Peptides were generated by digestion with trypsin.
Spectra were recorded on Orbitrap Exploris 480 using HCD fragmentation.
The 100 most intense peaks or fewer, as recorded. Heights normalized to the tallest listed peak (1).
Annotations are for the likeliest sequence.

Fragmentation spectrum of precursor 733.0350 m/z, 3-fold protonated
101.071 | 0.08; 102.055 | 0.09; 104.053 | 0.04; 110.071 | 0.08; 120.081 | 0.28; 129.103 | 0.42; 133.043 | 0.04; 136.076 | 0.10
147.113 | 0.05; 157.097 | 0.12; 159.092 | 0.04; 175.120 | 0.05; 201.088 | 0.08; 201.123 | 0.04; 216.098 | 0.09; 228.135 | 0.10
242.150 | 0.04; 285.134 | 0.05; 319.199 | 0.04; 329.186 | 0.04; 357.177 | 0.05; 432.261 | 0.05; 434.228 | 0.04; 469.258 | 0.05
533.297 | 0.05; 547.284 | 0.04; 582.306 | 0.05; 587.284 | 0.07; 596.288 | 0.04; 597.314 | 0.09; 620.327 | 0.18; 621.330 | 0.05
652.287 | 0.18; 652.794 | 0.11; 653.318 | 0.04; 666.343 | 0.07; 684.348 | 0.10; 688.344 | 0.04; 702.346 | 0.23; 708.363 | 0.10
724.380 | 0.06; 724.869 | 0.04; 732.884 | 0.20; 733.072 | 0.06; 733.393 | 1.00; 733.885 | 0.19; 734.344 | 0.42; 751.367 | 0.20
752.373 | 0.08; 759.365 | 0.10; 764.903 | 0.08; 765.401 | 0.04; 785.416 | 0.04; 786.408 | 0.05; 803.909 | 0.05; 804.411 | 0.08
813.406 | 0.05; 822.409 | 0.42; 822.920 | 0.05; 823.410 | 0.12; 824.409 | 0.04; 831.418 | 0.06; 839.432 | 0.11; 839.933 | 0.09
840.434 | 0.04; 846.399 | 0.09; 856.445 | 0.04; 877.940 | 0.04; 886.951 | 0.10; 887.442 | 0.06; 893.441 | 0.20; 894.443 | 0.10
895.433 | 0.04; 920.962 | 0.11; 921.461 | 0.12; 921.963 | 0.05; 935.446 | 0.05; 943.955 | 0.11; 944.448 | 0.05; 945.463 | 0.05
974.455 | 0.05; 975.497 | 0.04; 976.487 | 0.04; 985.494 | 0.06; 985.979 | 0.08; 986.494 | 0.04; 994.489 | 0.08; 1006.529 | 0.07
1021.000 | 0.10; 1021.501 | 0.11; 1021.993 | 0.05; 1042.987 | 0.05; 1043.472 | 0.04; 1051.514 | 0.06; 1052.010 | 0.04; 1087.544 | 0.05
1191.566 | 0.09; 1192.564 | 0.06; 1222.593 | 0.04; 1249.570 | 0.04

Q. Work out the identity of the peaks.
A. 147.11 y1, 319.20 y3, 434.23 y4, 533.30 y5, 620.33 y6, 751.37 y7, 822.41 y8, 893.44 y9, 1006.53 y10, 1222.59 y12, 803.91 y16++, 839.43 y17++, 920.96 y18++, 985.49 y19++, 1021.00 y20++, 157.10 b2, 228.14 b3, 357.18 b4, 975.50 b10, 1191.57 b12, 596.29 b12++, 688.34 b14++, 201.12 y2-NH3, 976.49 y19-H2O++, 587.28 b12-H2O++, 129.10 a2, 329.19 a4, 201.09 AE internal, 101.07 imm. Q, 102.06 imm. E, 104.05 imm. M, 136.08 imm. Y, 621.33 y6 isotope, 752.37 y7 isotope, 804.41 y16++ isotope, 823.41 y8 isotope, 824.41 y8 2nd isotope, 839.93 y17++ isotope, 840.43 y17++ 2nd isotope, 894.44 y9 isotope, 921.46 y18++ isotope, 921.96 y18++ 2nd isotope, 1021.50 y20++ isotope, 1021.99 y20++ 2nd isotope, 1192.56 b12 isotope

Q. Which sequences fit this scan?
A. GVAEYAGQKASELAAMSVDTAK - 99%
Further peaks fit a co-eluting peptide: HFLAQSFNTNEDIAEKLQSPDDERK [z=4] - 285.13 b2, 432.26 y3, 469.26 b4, 547.28 y4, 597.31 b5, 684.35 b6, 759.37 y6, 831.42 b7, 846.40 y7, 945.46 b8, 974.46 y8, 1087.54 y9